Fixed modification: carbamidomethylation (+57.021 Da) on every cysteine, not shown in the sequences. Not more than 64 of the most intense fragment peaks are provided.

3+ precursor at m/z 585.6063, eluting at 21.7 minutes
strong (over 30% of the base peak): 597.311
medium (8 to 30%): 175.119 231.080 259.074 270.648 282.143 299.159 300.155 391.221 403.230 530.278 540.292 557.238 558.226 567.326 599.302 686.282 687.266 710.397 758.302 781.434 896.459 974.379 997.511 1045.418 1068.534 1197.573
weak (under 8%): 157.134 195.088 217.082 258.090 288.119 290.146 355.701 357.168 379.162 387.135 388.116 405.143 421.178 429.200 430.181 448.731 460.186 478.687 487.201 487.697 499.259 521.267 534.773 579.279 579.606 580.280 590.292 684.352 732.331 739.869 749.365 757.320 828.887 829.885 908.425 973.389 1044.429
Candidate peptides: {"PCEK(carb)EATDAIGHLDR": 0.70, "(carb)-PCEKEATDAIGHLDR": 0.30}
Taxon: Homo sapiens
Ions assigned for the first candidate: 175.119 y1 +R; 290.146 y2 +D; 403.230 y3 +L; 540.292 y4 +H; 270.648 y4 2+; 597.311 y5 +G; 299.159 y5 2+; 710.397 y6 +I; 355.701 y6 2+; 781.434 y7 +A; 391.221 y7 2+; 896.459 y8 +D; 448.731 y8 2+; 997.511 y9 +T; 499.259 y9 2+; 1068.534 y10 +A; 534.773 y10 2+; 1197.573 y11 +E; 599.302 y11 2+; 749.365 y13 2+ +EK(carb); 258.090 b2 +PC; 387.135 b3 +E; 558.226 b4 +K(carb); 687.266 b5 +E; 758.302 b6 +A; 430.181 b7 2+ +T; 974.379 b8 +D; 487.697 b8 2+; 1045.418 b9 +A; 580.280 y5-NH3; 590.292 y11-H2O 2+; 421.178 b7-H2O 2+; 478.687 b8-H2O 2+; 579.606 parent-H2O 3+; 195.088 int(GH); 217.082 int(TD); 288.119 int(ATD); 300.155 int(DAI)

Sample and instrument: The sample comes from Homo sapiens. Protein amino groups acetylated, ubiquitin removed by USP2 catalytic core, freed lysine amines chemically tagged; ubiquitinated peptides isolated by COFRADIC fractionation; LC-MS/MS on Q Exactive. The sample: run type: fraction series; strain: Jurkat; material: cell lysate; extract: ubiquitinated peptides (COFRADIC enrichment); method: Q Exactive. Fragmented by HCD.